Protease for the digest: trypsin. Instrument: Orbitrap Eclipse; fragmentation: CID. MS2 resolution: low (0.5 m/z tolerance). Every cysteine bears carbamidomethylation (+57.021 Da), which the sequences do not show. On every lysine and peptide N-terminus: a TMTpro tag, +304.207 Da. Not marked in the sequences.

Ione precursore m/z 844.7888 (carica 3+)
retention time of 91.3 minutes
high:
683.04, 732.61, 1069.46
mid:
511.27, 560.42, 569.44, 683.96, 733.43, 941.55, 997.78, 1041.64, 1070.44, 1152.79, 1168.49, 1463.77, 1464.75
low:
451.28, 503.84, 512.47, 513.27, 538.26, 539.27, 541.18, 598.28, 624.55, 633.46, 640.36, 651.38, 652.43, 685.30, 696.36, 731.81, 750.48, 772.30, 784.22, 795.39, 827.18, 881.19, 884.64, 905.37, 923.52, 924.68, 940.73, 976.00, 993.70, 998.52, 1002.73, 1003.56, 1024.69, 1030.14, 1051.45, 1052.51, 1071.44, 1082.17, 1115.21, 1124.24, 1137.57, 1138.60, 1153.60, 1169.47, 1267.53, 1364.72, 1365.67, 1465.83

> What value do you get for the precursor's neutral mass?
Neutral mass: 2531.345 Da; formula: (m/z − 1.00728) × 3.

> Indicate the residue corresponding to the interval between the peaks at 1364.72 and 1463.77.
The gap is 99.05, which matches valine (V), residue mass 99.07.

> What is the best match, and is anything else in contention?
DLYVQTLQVVPAESSSPQGPL - 0.99

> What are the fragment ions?
b9++: 683.04
b10++: 732.61
y11: 1069.46
y11 13C: 1070.44
y5: 511.27
b10: 1463.77
y12: 1168.49
b10 13C: 1464.75
b7++: 569.44
b19++: 1152.79
b8++: 633.46
y5 13C: 512.47
y12 13C: 1169.47
b7: 1137.57
y6: 598.28
y8: 772.30
b9: 1364.72
b4: 795.39
b7 13C: 1138.60
b5: 923.52
y7: 685.30
b9 13C: 1365.67
b3: 696.36
y13: 1267.53

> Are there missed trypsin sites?
Count: 0.

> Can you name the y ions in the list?
y5, y6, y7, y8, y11, y12 and y13.

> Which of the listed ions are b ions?
b3, b4, b5, b7, b8, b9, b10 and b19.

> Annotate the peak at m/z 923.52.
m/z 923.52 corresponds to b5, i.e. the first 5 residues (DLYVQ), charge 1+.